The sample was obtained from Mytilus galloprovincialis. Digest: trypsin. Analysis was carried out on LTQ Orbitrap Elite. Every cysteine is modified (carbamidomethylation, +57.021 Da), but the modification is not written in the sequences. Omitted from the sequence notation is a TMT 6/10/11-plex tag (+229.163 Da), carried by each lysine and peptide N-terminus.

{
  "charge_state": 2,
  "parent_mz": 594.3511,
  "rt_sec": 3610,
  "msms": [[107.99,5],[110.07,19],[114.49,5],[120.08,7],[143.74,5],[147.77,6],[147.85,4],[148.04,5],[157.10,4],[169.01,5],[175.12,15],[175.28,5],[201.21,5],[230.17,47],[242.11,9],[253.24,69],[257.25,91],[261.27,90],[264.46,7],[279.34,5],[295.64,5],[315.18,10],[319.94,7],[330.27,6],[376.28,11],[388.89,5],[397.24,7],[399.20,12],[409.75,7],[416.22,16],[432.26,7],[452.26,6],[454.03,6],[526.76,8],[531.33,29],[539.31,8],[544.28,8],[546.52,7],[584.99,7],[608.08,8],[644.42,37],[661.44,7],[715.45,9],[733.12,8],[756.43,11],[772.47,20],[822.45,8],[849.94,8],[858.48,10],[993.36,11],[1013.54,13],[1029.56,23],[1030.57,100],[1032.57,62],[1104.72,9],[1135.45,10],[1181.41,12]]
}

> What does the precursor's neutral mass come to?
Neutral mass = 2 × (m/z − 1.00728) = 1186.688 Da.

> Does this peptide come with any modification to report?
None to report.

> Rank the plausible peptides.
#1 TTVLQPGSR | probable

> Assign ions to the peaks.
175.12 y1; 230.17 whole tag; 399.20 y4-NH3; 416.22 y4; 432.26 b2; 531.33 b3; 544.28 y5; 644.42 b4; 756.43 y7; 772.47 b5

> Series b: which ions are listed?
b2, b3, b4 and b5.

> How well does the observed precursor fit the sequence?
Theoretical m/z = 594.3509, thus error = +0.3 ppm.